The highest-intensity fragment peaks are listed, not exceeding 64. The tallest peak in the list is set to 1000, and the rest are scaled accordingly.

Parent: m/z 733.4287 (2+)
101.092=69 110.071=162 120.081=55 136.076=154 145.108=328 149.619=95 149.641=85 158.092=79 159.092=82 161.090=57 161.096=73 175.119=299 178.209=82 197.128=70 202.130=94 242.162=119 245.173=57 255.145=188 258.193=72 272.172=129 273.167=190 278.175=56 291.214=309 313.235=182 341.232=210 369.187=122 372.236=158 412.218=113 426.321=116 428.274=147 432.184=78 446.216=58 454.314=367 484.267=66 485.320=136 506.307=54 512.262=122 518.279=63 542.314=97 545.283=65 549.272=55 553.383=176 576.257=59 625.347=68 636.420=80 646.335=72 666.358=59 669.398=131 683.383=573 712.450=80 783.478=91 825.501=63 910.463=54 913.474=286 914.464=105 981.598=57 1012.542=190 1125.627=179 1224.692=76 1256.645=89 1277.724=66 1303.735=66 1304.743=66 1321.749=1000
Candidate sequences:
  (itraq4)-PVLVTEPSLNPR | 99%
Modified residues: an iTRAQ 4-plex tag on the N-terminus | Molecular formula: C63[13C]3H112N17[15N]O19 | Error: +0.4 ppm | Intensity explained: 45% | Backbone bonds with an ion: 7 of 11 | From protein: Actin-related protein T2 (Actrt2, Q9D9L5) | Protein positions: 106-117 | Protein's organism: Mus musculus | Measured neutral mass: 1464.843 Da | Order taken from the database: T5-E6, P7-N10
Peak labels: tag ion = 145.108; y(1)-NH3 = 158.092; y(1) = 175.119; b(1) = 242.162; y(2)-NH3 = 255.145; y(2) = 272.172; a(2) = 313.235; b(2) = 341.232; y(3)-NH3 = 369.187; int(PSLN) = 412.218; a(3) = 426.321; b(3) = 454.314; b(4) = 553.383; b(5)-H2O = 636.420; y(6)-NH3 = 666.358; y(6) = 683.383; b(6) = 783.478; y(8) = 913.474; y(9) = 1012.542; y(10) = 1125.627; y(11) = 1224.692

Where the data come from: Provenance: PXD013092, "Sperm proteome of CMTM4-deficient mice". Species sampled: Mus musculus. Experimental condition: material: sperm; itraq mix: Cmtm4 knockout and wild type. Protease used: trypsin. Instrument used: Q Exactive.